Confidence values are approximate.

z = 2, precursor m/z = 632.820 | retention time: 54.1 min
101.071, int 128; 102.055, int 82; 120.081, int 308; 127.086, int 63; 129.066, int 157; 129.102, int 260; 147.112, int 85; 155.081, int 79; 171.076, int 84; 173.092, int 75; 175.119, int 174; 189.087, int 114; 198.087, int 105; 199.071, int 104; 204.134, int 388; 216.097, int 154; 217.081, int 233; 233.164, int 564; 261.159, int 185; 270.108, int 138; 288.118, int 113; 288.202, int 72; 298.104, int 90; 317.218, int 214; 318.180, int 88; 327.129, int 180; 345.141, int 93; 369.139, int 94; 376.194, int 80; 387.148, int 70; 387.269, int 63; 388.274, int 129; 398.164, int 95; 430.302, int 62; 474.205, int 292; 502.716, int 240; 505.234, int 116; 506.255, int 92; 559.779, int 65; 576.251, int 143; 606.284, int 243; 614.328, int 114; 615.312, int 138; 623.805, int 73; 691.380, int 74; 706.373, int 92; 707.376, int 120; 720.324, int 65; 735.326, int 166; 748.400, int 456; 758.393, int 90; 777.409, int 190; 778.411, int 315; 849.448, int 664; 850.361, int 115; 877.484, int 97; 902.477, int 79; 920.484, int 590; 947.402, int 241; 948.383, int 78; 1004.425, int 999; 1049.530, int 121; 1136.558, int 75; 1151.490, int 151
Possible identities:
1. GASEATGC(cam)TILGK, high, 90%
Elemental formula: C51H89N15O20S; Explained intensity: 40%; Bonds covered: 10 of 12; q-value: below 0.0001; Precursor neutral mass: 1263.625 Da; Residues whose order the peaks leave open: G1-A2, C8-T9
Matched peaks:
101.071, int 128 a2; 102.055, int 82 E immonium; 120.081, int 308 ?; 127.086, int 63 ?; 129.066, int 157 b2; 129.102, int 260 y1-H2O; 147.112, int 85 y1; 155.081, int 79 ?; 171.076, int 84 ?; 173.092, int 75 ?; 175.119, int 174 ?; 189.087, int 114 ?; 198.087, int 105 b3-H2O; 199.071, int 104 ?; 204.134, int 388 y2; 216.097, int 154 b3; 217.081, int 233 ?; 233.164, int 564 ?; 261.159, int 185 ?; 270.108, int 138 internal ASE-H2O; 288.118, int 113 internal ASE; 288.202, int 72 ?; 298.104, int 90 ?; 317.218, int 214 y3; 318.180, int 88 ?; 327.129, int 180 b4-H2O; 345.141, int 93 b4; 369.139, int 94 ?; 376.194, int 80 ?; 387.148, int 70 ?; 387.269, int 63 ?; 388.274, int 129 ?; 398.164, int 95 b5-H2O; 430.302, int 62 y4; 474.205, int 292 ?; 502.716, int 240 ?; 505.234, int 116 ?; 506.255, int 92 ?; 559.779, int 65 y11-H2O^2+; 576.251, int 143 ?; 606.284, int 243 ?; 614.328, int 114 ?; 615.312, int 138 ?; 623.805, int 73 p-H2O^2+; 691.380, int 74 y6; 706.373, int 92 ?; 707.376, int 120 ?; 720.324, int 65 ?; 735.326, int 166 ?; 748.400, int 456 y7; 758.393, int 90 ?; 777.409, int 190 ?; 778.411, int 315 ?; 849.448, int 664 y8; 850.361, int 115 ?; 877.484, int 97 ?; 902.477, int 79 y9-H2O; 920.484, int 590 y9; 947.402, int 241 ?; 948.383, int 78 ?; 1004.425, int 999 ?; 1049.530, int 121 y10; 1136.558, int 75 y11; 1151.490, int 151 ?
Likely also present: IFGPDETESNR (2+, m/z 632.79): 175.119 y1; 261.159 b2; 318.180 b3; 376.194 y3; 505.234 y4; 606.284 y5; 735.326 y6; 947.402 y8; 1004.425 y9; 1151.490 y10

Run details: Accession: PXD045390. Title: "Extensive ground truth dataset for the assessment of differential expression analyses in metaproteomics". The peptides come from proteins digested with trypsin. Instrument and fragmentation method: Orbitrap Exploris 480, HCD.